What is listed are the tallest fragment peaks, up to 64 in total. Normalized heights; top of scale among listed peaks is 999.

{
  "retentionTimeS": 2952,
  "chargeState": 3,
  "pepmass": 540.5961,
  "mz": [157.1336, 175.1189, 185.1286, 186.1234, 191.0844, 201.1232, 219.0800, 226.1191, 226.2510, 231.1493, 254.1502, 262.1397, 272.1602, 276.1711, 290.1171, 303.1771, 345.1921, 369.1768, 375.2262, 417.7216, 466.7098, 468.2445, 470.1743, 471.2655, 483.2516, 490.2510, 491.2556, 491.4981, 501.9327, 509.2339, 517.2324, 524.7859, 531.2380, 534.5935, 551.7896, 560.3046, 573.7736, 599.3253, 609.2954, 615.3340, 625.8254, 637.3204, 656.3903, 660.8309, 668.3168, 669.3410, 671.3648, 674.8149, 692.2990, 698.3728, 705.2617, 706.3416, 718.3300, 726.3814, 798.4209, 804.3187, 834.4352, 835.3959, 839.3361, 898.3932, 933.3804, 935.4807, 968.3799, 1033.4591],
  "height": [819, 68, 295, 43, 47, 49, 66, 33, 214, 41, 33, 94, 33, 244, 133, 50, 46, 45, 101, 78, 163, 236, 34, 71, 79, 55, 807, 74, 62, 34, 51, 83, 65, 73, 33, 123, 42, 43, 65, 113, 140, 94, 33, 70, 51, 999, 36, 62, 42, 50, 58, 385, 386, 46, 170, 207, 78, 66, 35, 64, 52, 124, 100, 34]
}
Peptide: ALSMAIHQAQVS[Phospho]QR
Conf.: 99%
Modified residues: phosphorylation on S12; Formula: C64H111N22O23PS; Monoisotopic mass: 1618.7651 Da; Precursor mass error: +0.9 ppm; Explained intensity: 55%; Bonds covered: 8 of 13; Neutral mass: 1618.766 Da; Order not fixed by the main ion series: A1-L2, H7-V11
Assignments: 157.1336 = a(2); 175.1189 = y(1); 185.1286 = b(2); 191.0844 = int. SM-CO; 201.1232 = int. LS; 219.0800 = int. SM; 254.1502 = b(3)-H2O; 272.1602 = b(3); 290.1171 = int. SMA; 303.1771 = y(2); 417.7216 = b(8)-H2O(2+); 468.2445 = y(8)-H3PO4(2+); 470.1743 = y(3); 471.2655 = y(4)-H3PO4; 517.2324 = y(8)(2+); 524.7859 = y(9)-H3PO4(2+); 534.5935 = precursor-H2O(3+); 560.3046 = y(10)-H3PO4(2+); 573.7736 = y(9)(2+); 599.3253 = y(5)-H3PO4; 609.2954 = y(10)(2+); 625.8254 = y(11)-H3PO4(2+); 669.3410 = y(12)-H3PO4(2+); 674.8149 = y(11)(2+); 718.3300 = y(12)(2+); 798.4209 = y(7)-H3PO4; 834.4352 = b(8)-H2O; 935.4807 = y(8)-H3PO4; 1033.4591 = y(8)

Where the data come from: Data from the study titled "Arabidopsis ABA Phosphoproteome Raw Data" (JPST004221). Species: Arabidopsis thaliana. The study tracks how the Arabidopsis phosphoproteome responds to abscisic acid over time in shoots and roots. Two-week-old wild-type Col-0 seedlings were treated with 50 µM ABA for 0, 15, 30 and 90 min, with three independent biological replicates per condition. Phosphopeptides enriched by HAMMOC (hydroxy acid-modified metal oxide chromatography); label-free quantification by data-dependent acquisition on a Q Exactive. Sample details: strain: Col-0; genotype: wild type; material: shoot; treatment: abscisic acid (ABA); dose: 50 µM; time: 90 min; extract: phosphopeptide enrichment (HAMMOC). Digestion protease: trypsin. MS2 spectra: HCD, acquired on Q Exactive.